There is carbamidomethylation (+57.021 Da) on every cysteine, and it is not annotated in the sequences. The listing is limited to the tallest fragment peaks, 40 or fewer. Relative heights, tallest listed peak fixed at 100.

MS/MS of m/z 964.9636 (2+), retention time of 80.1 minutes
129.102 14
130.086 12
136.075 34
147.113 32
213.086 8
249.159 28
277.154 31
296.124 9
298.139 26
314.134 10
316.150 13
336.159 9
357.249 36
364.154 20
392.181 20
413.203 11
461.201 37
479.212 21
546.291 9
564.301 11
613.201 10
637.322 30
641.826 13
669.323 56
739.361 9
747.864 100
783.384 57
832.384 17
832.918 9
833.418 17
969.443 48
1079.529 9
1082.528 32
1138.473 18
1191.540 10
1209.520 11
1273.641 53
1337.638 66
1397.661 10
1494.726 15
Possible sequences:
- YLDSIPPGQYM[Oxidation]DSSLVK | 0.90
Molecular formula: C86H133N19O29S
Precursor mass error: -5.7 ppm
Bonds covered: 5 of 16
Protein: Cyclin-dependent kinase 1 (CDK1, P06493)
Species: Homo sapiens
Observed mass: 1927.913 Da
Annotated peaks: y1+ at 147.11, y12+ at 1337.64, y12++ at 669.32, b2+ at 277.15, b3+ at 392.18, b4+ at 479.21, y1-H2O+ at 129.10, y1-NH3+ at 130.09, y10-CH4SO+ at 1079.53, y12-CH4SO+ at 1273.64, y12-CH4SO++ at 637.32, b4-H2O+ at 461.20, a2+ at 249.16, internal LDS-H2O at 298.14, internal LDS at 316.15, internal DSIP at 413.20, imm. Y at 136.08

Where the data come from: The sample material stems from Homo sapiens. The sample: strain: hTERT ipn02.3 2lambda Schwann cell line; material: cultured Schwann cells; genotype: NF2 knockout; clone: NF2 knockout clone 3; medium: DMEM with 10% fetal bovine serum; extract: multiplexed kinase inhibitor bead (MIB) enrichment. The proteins underwent trypsin digestion. Instrument: Q Exactive HF (fragmentation by HCD).